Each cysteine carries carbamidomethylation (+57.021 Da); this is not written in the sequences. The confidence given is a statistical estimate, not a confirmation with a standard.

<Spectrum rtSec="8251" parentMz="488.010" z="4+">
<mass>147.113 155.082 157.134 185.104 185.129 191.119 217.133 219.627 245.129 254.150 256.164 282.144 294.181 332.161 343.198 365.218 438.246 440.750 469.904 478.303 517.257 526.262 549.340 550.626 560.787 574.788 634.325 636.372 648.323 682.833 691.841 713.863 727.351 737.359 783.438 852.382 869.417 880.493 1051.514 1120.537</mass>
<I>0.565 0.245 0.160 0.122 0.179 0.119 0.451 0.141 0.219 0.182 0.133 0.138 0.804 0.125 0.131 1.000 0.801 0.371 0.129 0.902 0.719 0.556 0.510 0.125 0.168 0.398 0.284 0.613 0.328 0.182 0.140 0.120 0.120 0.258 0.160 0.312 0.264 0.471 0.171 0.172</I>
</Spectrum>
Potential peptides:
1. EAVRPSDDKAPFSALAFK (0.99)
Modified residues: none
Chemical formula: C88H137N23O27
Theoretical neutral mass: 1948.0054 Da
Bond coverage: 9 of 17
Measured neutral mass: 1948.011 Da
Residues whose order the peaks leave open: E1-V3, R4-A10
Fragment annotation: 147.113 [y1+ +K] | 294.181 [y2+ +F] | 365.218 [y3+ +A] | 478.303 [y4+ +L] | 549.340 [y5+ +A] | 636.372 [y6+ +S] | 783.438 [y7+ +F] | 880.493 [y8+ +P] | 440.750 [y8++] | 550.626 [y15+++] | 282.144 [b3-H2O+] | 438.246 [b4-H2O+] | 219.627 [b4-H2O++] | 737.359 [b7-H2O+] | 852.382 [b8-H2O+] | 1051.514 [b10-H2O+] | 526.262 [b10-H2O++] | 574.788 [b11-H2O++] | 648.323 [b12-H2O++] | 691.841 [b13-H2O++] | 727.351 [b14-H2O++] | 157.134 [int(AL-CO)] | 185.129 [int(AL)] | 217.133 [int(PF-CO)] | 245.129 [int(PF)] | 256.164 [int(ALA)] | 332.161 [int(PFS)] | 343.198 [int(SALA)]

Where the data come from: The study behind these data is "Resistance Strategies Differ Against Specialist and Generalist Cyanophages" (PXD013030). The sample was digested using trypsin. Peptides were fragmented with HCD and the spectra were recorded on Q Exactive.